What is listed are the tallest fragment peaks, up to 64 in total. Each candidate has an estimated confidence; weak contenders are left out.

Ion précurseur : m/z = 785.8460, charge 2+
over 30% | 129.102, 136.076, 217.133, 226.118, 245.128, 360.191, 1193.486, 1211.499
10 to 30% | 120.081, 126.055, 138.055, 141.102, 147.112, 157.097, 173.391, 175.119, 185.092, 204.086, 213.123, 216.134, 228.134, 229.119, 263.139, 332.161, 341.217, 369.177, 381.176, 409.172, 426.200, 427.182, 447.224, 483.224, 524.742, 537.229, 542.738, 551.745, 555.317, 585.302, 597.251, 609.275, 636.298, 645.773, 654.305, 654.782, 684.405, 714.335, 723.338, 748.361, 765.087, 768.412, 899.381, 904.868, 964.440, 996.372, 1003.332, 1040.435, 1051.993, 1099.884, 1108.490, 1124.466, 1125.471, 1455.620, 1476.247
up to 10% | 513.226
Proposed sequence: KSPGGGTYSEC(+57.02)SPFP
How sure: secure
Chemical formula: C68H99N17O24S
Monoisotopic mass: 1569.6770 Da
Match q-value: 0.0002
Order not shown by the fragments: K1-S2, P3-T7, S9-E10
Fragment annotation: 120.081 = imm. F | 136.076 = imm. Y | 216.134 = b2 | 245.128 = y2-18 | 263.139 = y2 | 332.161 = internal-SPF | 360.191 = y3 | 409.172 = internal-GTYS | 447.224 = y4 | 585.302 = b7 | 597.251 = b12-18(2+) | 645.773 = b13-18(2+) | 654.782 = b13(2+) | 748.361 = b8 | 964.440 = b10 | 1124.466 = b11 | 1125.471 = b11+i | 1193.486 = b12-18 | 1211.499 = b12 | 1455.620 = b14

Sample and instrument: Label-free metaproteomics of stool microbes from healthy volunteers and ulcerative colitis patients, run in parallel with 16S rRNA sequencing, to find proteins differing between the groups. A subset of samples was also enriched with a biotinylated fluorophosphonate probe to profile active serine hydrolases. Conditions of this sample: organism: human gut microbiota; material: fecal microbes (stool). Proteolysis: trypsin. Recorded with HCD fragmentation (instrument: Orbitrap Fusion).